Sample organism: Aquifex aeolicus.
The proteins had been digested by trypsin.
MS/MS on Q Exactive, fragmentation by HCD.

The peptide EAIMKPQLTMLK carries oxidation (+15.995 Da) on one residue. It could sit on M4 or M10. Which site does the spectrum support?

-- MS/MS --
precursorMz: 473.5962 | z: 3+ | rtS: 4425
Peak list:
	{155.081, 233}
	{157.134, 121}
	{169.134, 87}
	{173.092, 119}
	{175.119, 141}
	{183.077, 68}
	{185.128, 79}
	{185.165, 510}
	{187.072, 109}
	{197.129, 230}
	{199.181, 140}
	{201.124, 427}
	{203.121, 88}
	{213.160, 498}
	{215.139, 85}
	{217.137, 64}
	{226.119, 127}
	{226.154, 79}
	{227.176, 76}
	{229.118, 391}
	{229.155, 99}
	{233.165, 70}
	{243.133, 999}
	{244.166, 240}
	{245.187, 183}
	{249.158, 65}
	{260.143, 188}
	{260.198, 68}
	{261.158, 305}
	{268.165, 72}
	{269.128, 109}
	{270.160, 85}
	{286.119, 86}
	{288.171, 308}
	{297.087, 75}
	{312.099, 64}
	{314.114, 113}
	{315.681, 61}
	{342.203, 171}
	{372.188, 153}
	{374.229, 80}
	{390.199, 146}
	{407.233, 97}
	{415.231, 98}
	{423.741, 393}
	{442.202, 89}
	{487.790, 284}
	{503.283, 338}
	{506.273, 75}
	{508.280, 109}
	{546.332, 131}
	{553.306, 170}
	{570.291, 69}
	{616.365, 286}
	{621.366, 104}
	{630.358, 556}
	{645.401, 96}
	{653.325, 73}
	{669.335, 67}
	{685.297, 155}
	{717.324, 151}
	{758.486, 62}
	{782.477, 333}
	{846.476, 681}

The signal assigned to y(7)++ at 423.741, y(8)++ at 487.790 and y(7) at 846.476 is compatible with M10 and not with M4. Position of the modification: M10. Written out: EAIMKPQLTM(ox)LK.

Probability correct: 0.99
Fragment matches:
m/z 173.092: a(2)
m/z 183.077: b(2)-H2O
m/z 260.198: y(2)
m/z 407.233: y(3)
m/z 415.231: y(7)-NH3++
m/z 423.741: y(7)++
m/z 487.790: y(8)++
m/z 508.280: y(4)
m/z 553.306: y(9)++
m/z 621.366: y(5)
m/z 782.477: y(7)-CH4SO
m/z 846.476: y(7)